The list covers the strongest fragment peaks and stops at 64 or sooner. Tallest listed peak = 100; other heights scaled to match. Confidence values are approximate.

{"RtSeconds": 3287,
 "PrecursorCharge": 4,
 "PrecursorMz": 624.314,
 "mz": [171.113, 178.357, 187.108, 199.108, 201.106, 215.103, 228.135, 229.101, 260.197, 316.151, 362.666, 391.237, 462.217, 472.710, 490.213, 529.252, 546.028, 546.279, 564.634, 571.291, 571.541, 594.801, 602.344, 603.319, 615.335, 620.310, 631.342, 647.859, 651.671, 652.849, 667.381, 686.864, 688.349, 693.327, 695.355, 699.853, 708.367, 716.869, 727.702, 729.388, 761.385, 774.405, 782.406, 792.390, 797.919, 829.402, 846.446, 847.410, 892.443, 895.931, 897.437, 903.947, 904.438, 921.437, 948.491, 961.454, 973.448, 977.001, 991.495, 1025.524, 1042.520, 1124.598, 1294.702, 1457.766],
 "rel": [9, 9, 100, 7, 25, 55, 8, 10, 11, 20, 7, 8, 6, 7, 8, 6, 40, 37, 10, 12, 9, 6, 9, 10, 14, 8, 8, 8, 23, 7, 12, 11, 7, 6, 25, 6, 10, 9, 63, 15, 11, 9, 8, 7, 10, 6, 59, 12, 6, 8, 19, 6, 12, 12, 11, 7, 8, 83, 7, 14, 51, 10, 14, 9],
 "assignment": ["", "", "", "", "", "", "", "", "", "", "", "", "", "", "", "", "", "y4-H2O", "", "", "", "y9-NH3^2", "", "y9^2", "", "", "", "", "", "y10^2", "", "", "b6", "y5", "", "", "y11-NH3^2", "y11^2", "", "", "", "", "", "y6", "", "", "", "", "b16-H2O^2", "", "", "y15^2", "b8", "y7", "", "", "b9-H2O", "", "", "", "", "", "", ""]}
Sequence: LPLFGC[Carbamidomethyl]TDSAQVLK[Carbamyl]EVEEC[Carbamidomethyl]KK
Reliability: long shot
Precursor neutral mass: 2493.227 Da

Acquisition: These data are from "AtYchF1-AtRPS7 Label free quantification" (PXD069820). The specimen is from Arabidopsis thaliana. Conditions of this sample: material: whole seedlings; time: 11 days old. The sample was digested using trypsin. Recorded with HCD fragmentation (instrument: Orbitrap Fusion Lumos).